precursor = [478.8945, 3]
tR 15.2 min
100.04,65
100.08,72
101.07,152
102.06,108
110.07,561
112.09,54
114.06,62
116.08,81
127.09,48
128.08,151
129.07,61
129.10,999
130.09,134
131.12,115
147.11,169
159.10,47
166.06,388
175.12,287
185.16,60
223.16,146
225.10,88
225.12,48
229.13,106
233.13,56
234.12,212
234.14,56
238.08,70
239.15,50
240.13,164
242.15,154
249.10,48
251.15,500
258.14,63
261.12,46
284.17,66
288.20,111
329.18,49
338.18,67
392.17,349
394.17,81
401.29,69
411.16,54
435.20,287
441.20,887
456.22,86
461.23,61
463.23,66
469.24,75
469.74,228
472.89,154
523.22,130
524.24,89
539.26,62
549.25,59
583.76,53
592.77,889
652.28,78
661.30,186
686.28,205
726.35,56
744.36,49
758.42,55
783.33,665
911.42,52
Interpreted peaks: 147.11 [y1], 234.14 [y2], 394.17 [y3], 523.22 [y4], 686.28 [y5], 783.33 [y6], 392.17 [y6^2], 911.42 [y7], 456.22 [y7^2], 549.25 [y9^2], 592.77 [y10^2], 661.30 [y11^2], 441.20 [y11^3], 251.15 [b2], 338.18 [b3], 524.24 [b5], 129.10 [y1-H2O], 130.09 [y1-NH3], 583.76 [y10-H2O^2], 223.16 [a2], 472.89 [precursor-H2O^3], 225.10 [int. HS], 233.13 [int. PY-CO], 240.13 [int. EK-H2O], 258.14 [int. EK], 261.12 [int. PY], 411.16 [int. HSGE], 102.06 [imm E], 110.07 [imm H]
Interpretation: IHSGEKPYEC[Carbamidomethyl]SK, very strong, 99%
Modifications: carbamidomethylation on C10
Molecular formula: C61H95N17O21S
Explained intensity: 66%
Bonds covered: 10 of 11
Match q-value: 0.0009
Taxon: Homo sapiens

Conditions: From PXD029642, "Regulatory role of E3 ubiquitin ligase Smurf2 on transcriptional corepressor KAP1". Species sampled: Homo sapiens. The sample: strain: HEK293T; material: cells; genotype: FLAG-KAP1 overexpression. The protease used was trypsin. Recorded with HCD fragmentation (instrument: Q Exactive).